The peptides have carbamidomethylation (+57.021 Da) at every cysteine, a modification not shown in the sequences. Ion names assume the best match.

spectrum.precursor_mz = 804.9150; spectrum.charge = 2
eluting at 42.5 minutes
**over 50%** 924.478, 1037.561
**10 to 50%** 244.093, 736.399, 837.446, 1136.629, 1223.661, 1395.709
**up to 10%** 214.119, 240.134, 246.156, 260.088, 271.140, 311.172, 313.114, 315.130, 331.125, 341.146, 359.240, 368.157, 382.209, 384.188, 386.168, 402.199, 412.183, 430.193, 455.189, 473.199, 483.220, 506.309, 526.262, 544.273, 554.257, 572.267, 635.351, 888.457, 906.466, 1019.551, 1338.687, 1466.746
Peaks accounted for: 214.12 (b3); 244.09 (internal-AGD); 246.16 (y2); 260.09 (internal-GDS); 271.14 (b4); 315.13 (internal-AAGD); 331.13 (internal-AGDS); 359.24 (y3); 368.16 (b5-H2O); 386.17 (b5); 455.19 (b6-H2O); 473.20 (b6); 506.31 (y4); 544.27 (a7); 554.26 (b7-H2O); 572.27 (b7); 635.35 (y5); 736.40 (y6); 837.45 (y7); 906.47 (y8-H2O); 924.48 (y8); 1019.55 (y9-H2O); 1037.56 (y9); 1136.63 (y10); 1223.66 (y11); 1338.69 (y12); 1395.71 (y13); 1466.75 (y14)
Candidate: AAAGDSVLSTTEFLAR
Chance of being right: 99%
Mods: none
Molecular formula: C69H113N19O25
Bond coverage: 13 of 15
Precursor neutral mass: 1607.815 Da
Order not fixed by the main ion series: A15-R16

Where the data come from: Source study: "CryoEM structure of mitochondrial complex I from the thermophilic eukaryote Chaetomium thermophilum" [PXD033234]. The sample under study is from Thermochaetoides thermophila. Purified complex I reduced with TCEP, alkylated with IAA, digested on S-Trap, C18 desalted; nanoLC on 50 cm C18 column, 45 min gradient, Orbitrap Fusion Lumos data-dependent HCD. Sample conditions: material: purified mitochondrial complex I. Digestion: trypsin. Spectra were recorded on Orbitrap Fusion Lumos using HCD fragmentation.